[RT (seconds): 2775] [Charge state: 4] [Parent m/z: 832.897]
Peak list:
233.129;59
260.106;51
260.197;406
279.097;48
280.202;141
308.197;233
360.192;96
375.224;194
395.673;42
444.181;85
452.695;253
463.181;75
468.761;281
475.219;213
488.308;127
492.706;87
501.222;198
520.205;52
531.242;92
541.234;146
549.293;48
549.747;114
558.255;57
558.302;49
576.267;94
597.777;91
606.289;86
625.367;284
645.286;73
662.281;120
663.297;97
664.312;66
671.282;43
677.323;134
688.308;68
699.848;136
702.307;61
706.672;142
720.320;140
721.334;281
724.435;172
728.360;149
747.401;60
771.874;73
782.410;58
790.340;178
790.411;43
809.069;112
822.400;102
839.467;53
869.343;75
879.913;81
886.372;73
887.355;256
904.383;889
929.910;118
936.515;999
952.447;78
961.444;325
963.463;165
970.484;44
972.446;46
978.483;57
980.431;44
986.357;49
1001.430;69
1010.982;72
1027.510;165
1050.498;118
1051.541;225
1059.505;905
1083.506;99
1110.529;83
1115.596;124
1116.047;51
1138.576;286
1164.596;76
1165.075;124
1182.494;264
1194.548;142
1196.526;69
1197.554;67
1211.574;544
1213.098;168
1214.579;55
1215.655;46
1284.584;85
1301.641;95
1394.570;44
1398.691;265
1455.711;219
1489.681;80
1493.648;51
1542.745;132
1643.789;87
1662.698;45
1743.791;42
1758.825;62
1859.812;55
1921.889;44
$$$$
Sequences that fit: {"TDKGEMQNPPIPVYDTSGPYSDPDVHIDLK": "99%"}
PTMs: none
Elemental formula: C146H222N36O51S
Monoisotopic mass: 3327.5605 Da
Share of listed intensity explained: 76%
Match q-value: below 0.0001
Measured neutral mass: 3327.559 Da
Residues the ladder does not order: T1-E5, L29-K30
Labelled peaks: 936.52 [y8]; 1059.51 [y19++]; 904.38 [b8]; 1211.57 [b11]; 260.20 [y2]; 961.44 [y17++]; 1138.58 [y10]; 625.37 [y5]; 468.76 [y8++]; 1398.69 [y12]; 887.36 [b8-NH3]; 452.70 [b8++]; 308.20 [internal-PPI]; 1051.54 [y9]; 1455.71 [y13]; 475.22 [internal-PVYD]; 501.22 [b9++]; 375.22 [y3]; 790.34 [b7]; 724.44 [y6]; 1213.10 [y22++]; 728.36 [y13++]; 541.23 [b10-NH3++]; 706.67 [y19+++]; 1194.55 [b11-NH3]; 699.85 [y12++]; 677.32 [internal-PDVHID]; 1542.75 [y14]; 488.31 [y4]; 662.28 [b6]; 1050.50 [y19-H2O++]; 549.75 [b10++]; 809.07 [y22+++]; 822.40 [y15++]; 663.30 [internal-PVYDTS]; 360.19 [internal-PVY]; 1301.64 [y11]; 576.27 [internal-PVYDT]; 531.24 [b5]; 597.78 [b11-NH3++]; 1643.79 [y15]; 492.71 [b9-NH3++]; 606.29 [b11++]; 444.18 [b8-NH3++]; 879.91 [y16++]; 952.45 [y17-H2O++]; 463.18 [internal-PYSD]; 771.87 [y14++]; 886.37 [b8-H2O]; 1010.98 [y18++]; 1001.43 [b9]; 1758.83 [y16]; 839.47 [y7]; 1116.05 [y20++]; 260.11 [internal-MQ]; 279.10 [internal-YD]; 1921.89 [y17]; 395.67 [b7++]

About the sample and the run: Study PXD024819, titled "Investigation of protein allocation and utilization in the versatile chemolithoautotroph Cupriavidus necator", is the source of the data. The analysed material came from Cupriavidus necator H16. Proteins were cut into peptides with trypsin. Spectra were acquired by HCD fragmentation; the instrument was Q Exactive HF.